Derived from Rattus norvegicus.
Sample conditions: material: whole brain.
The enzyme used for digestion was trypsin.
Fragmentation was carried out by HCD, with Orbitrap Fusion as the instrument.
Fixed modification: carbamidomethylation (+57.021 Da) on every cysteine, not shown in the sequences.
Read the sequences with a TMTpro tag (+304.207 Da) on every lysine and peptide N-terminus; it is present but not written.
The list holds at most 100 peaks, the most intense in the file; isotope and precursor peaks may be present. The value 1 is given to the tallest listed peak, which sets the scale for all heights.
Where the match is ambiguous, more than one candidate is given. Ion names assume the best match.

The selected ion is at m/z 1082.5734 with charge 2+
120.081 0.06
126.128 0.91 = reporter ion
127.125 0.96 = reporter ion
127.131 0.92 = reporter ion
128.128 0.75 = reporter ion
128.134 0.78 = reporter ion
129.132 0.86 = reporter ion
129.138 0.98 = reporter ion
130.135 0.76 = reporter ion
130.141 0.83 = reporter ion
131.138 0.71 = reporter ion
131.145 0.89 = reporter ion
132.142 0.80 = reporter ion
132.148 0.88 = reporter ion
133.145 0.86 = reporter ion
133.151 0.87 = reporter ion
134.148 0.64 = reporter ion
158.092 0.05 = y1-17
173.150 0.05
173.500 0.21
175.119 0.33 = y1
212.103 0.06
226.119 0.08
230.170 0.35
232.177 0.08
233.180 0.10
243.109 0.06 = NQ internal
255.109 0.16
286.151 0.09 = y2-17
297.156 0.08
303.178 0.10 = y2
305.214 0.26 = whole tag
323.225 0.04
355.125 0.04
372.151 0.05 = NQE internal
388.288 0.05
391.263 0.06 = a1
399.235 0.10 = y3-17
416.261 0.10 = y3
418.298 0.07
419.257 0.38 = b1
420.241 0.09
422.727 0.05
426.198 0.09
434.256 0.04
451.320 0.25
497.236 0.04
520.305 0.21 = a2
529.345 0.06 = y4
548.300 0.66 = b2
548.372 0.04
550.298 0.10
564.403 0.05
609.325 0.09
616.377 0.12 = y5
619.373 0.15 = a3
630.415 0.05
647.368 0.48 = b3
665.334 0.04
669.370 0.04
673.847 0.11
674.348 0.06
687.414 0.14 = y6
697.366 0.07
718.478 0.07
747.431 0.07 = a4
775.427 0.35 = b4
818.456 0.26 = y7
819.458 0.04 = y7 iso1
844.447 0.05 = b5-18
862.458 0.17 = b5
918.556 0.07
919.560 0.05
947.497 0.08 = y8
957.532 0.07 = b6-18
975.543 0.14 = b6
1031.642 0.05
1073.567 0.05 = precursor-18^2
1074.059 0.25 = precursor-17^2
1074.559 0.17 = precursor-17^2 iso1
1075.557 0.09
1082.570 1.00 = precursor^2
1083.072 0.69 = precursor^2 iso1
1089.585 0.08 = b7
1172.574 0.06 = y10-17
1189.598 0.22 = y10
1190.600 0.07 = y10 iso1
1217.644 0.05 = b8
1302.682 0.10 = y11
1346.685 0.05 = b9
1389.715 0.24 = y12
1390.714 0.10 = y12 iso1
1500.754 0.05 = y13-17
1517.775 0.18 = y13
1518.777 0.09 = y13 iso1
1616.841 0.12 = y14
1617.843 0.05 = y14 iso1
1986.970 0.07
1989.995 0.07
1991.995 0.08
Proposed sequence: NEVQSLNQEMASLLQR
How sure: 0.99
Close rivals: n/a
Calculated mass: 2163.1279 Da
Intensity explained: 87%
Source protein: Golgin subfamily A member 5 (Golga5, Q3ZU82)
Location: 234-249
Neutral mass: 2163.132 Da
Order not shown by the fragments: none